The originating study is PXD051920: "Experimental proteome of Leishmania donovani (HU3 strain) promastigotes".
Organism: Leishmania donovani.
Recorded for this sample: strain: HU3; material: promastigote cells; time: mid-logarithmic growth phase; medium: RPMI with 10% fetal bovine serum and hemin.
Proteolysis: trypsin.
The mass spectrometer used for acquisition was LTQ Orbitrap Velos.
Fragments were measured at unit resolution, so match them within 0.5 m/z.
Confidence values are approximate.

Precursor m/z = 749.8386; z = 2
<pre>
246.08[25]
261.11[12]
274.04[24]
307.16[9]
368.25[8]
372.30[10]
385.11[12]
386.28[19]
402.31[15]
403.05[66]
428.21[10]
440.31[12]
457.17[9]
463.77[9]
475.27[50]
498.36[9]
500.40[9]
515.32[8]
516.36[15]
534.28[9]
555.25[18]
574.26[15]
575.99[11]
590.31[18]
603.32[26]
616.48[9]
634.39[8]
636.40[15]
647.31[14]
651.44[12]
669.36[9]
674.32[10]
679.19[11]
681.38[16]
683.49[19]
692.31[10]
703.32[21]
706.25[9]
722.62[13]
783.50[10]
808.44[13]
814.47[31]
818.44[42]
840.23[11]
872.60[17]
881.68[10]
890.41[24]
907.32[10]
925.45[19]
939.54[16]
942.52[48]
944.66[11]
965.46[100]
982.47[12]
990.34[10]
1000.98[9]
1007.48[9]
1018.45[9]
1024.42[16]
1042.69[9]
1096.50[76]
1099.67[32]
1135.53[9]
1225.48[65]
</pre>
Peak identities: a(2) (246.08); y(2) (261.11); b(2) (274.04); b(3)-H2O (385.11); b(3) (403.05); y(4) (475.27); b(4) (534.28); y(5) (574.26); b(5) (681.38); y(6) (703.32); y(7) (818.44); b(7)-H2O (907.32); b(7) (925.45); y(8) (965.46); b(8) (1024.42); y(9) (1096.50); y(10) (1225.48)
ID: C[Carbamidomethyl]LEMFDEVAE[Methyl]NK, probability 85%
Monoisotopic mass: 1497.6480 Da | Precursor mass error: +9.8 ppm | Bond coverage: 8 of 11 | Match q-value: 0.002 | Precursor neutral mass: 1497.663 Da | Residues the ladder does not order: C1-L2, A9-E10, N11-K12